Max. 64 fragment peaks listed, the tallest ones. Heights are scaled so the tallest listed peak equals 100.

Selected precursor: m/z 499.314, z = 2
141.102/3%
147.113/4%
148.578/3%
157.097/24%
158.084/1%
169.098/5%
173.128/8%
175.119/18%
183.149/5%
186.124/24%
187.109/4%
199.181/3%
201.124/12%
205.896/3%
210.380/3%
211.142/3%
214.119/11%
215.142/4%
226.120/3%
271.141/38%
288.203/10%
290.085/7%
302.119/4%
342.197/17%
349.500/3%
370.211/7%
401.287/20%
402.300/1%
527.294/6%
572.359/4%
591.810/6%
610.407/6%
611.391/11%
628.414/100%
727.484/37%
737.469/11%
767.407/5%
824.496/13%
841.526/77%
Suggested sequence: GVNVQVLLR, probable, 90% or GVNVQVILR, unlikely, 5%
I/L variants: identical fragment masses.
PTMs: none
Calculated monoisotopic mass: 996.6080 Da
Share of listed intensity explained: 74%
Residues the ladder does not order: G1-V2, Q5-V6
Peak labels, assuming the first: 157.097 (b2) | 175.119 (y1) | 186.124 (int(VN-CO)) | 214.119 (int(VN)) | 271.141 (b3) | 288.203 (y2) | 370.211 (b4) | 401.287 (y3) | 611.391 (y5-NH3) | 628.414 (y5) | 727.484 (y6) | 824.496 (y7-NH3) | 841.526 (y7)

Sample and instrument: The sample analysed here came from Arabidopsis thaliana. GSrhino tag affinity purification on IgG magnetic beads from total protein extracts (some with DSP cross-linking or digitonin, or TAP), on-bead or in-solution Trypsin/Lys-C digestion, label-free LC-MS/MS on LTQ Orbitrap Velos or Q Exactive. Peptides were produced with trypsin as the protease.